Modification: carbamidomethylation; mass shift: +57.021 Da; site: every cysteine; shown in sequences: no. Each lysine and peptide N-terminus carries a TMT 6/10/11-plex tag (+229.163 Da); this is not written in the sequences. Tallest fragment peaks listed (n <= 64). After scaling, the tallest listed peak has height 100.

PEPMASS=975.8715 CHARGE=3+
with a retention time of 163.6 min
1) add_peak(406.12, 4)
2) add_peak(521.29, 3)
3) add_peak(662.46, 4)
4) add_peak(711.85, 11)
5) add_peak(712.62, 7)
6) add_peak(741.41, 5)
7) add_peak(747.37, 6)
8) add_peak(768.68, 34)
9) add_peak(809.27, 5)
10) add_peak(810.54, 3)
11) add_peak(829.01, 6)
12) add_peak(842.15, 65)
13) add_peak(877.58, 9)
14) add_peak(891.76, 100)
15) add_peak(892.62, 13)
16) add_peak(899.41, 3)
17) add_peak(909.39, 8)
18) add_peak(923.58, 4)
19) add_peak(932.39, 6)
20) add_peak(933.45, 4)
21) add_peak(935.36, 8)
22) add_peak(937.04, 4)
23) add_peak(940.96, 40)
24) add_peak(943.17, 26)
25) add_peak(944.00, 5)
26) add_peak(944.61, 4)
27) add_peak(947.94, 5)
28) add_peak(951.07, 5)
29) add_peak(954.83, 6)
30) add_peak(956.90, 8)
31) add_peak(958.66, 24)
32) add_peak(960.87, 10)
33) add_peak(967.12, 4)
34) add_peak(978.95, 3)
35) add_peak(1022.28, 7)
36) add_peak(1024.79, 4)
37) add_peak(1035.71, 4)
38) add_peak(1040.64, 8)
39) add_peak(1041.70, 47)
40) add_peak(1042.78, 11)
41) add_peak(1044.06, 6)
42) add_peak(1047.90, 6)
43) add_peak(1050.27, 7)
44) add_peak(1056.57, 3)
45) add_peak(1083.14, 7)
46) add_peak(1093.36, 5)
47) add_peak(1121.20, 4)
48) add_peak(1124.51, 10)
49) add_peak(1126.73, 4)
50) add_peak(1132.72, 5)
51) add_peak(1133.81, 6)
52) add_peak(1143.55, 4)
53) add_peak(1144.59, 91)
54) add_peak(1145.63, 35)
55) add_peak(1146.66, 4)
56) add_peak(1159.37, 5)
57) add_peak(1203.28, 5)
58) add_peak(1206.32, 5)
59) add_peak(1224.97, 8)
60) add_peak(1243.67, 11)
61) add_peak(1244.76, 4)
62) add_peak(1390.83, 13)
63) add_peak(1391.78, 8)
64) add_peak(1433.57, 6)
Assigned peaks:
ion	m/z
y7	747.37
y9 +AN	932.39
y11 +PD	1144.59
y12 +V	1243.67
y13 +F	1390.83
y18++	943.17
b7	1041.70
b10++ +PGQ	662.46
b11++ +V	711.85
b12++ +L	768.68
b13++ +F	842.15
b14++ +V	891.76
b19++	1133.81
y9 13C	933.45
b7 13C	1042.78
y11 13C	1145.63
y12 13C	1244.76
y13 13C	1391.78
Match: LFTHTIVPGQVLFVPDANSPSSTLR (prob. 90%)
Mods: only the fixed ones | Calculated monoisotopic mass: 2924.5963 Da | Precursor error: -1.2 ppm | Intensity explained: 61% | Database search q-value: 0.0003 | Protein match: Nuclear receptor coactivator 7 (NCOA7, Q8NI08) | Organism: Homo sapiens | Precursor neutral mass: 2924.593 Da | Order not fixed by the main ion series: L1-V7, P8-Q10, P15-D16, A17-N18, P20-R25

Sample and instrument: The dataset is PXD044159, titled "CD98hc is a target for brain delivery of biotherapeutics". The sample is from Homo sapiens. Digestion: trypsin. Acquisition: CID on Orbitrap Fusion. Fragment tolerance: 0.5 m/z.